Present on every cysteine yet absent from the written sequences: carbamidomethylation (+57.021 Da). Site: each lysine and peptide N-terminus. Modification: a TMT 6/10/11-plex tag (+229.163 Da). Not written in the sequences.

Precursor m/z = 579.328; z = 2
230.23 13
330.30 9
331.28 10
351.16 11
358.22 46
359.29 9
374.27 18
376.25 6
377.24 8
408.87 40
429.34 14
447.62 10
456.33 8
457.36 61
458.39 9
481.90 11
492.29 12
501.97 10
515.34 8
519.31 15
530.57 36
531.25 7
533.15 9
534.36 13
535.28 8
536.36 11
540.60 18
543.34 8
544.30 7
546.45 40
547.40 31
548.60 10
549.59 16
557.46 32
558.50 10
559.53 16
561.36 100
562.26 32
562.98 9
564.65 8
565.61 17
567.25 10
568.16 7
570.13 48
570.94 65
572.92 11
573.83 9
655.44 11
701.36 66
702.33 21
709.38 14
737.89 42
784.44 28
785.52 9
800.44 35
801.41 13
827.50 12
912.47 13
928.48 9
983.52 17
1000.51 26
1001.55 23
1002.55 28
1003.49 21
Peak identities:
y(3) +QAR: 374.27
y(6) +PTE: 701.36
y(6)++: 351.16
y(7) +V: 800.44
b(1) +Q: 358.22
b(2) +V: 457.36
b(4) +PT: 655.44
b(5) +E: 784.44
b(6) +Q: 912.47
b(7) +A: 983.52
b(3)-H2O: 536.36
a(1): 330.30
a(2): 429.34
precursor-H2O++: 570.13
b(1) iso1: 359.29
b(2) iso1: 458.39
y(6) iso1: 702.33
b(5) iso1: 785.52
y(7) iso1: 801.41
Candidates:
#1 QVPTEQAR (99%)
Modifications: only the fixed ones; Molecular formula: C46[13C]4H85N14[15N]O16; Explained intensity: 34%; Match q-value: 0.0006; Protein: Ras-related protein Rab-40C (RAB40C, Q96S21); Location: 135-142; Measured neutral mass: 1156.641 Da

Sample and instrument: The sample is from Homo sapiens. Sample conditions: strain: OCI-AML3; material: cells. Digestion was done with trypsin. The peptide ions were fragmented by CID. Fragment tolerance: 0.5 m/z.